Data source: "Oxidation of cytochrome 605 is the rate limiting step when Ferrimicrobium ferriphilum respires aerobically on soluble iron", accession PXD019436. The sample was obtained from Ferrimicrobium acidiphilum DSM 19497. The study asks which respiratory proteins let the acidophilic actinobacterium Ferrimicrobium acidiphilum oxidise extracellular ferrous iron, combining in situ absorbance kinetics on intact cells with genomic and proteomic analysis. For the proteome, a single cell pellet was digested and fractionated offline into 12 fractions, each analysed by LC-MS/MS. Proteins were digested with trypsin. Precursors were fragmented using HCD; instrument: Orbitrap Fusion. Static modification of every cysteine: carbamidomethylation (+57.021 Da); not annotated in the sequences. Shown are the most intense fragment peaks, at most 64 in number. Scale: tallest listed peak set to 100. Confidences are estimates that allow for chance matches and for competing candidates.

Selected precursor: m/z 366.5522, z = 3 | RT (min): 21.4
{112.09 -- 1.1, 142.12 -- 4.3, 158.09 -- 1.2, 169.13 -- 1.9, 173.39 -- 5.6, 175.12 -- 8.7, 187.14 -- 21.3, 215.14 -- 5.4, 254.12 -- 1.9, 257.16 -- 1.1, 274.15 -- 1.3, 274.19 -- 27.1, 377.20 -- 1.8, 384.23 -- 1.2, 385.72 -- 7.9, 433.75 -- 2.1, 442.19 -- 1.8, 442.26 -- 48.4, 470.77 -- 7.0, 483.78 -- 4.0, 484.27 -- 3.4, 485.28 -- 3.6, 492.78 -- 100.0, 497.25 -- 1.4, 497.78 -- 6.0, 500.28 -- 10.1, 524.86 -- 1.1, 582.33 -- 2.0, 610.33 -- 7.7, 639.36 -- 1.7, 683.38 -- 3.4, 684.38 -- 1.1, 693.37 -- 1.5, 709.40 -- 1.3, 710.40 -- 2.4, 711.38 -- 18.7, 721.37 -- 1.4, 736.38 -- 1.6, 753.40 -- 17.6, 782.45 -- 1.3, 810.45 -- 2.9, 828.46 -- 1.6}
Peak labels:
immonium R-NH3	112.09
y1-NH3	158.09
y1	175.12
a2	187.14
b2	215.14
y2-NH3	257.16
y2	274.19
y6-NH3²⁺	377.20
int(INR)	384.23
y6²⁺	385.72
y7-NH3²⁺	433.75
b4	442.26
y8-H2O²⁺	483.78
y8-NH3²⁺	484.27
int(TINR)	485.28
y8²⁺	492.78
int(NRPE)	497.25
y4	500.28
y5-NH3	639.36
y6-NH3	753.40
Assignment: ITINRPEVR
Reliability: 99%
Modified residues: none
Formula: C47H84N16O14
Share of listed intensity explained: 78%
From protein: 1,4-dihydroxy-2-naphthoyl-CoA synthase (menB1, A0A0D8FU93)
Protein's organism: Ferrimicrobium acidiphilum
Observed mass: 1096.635 Da
Order taken from the database: P6-E7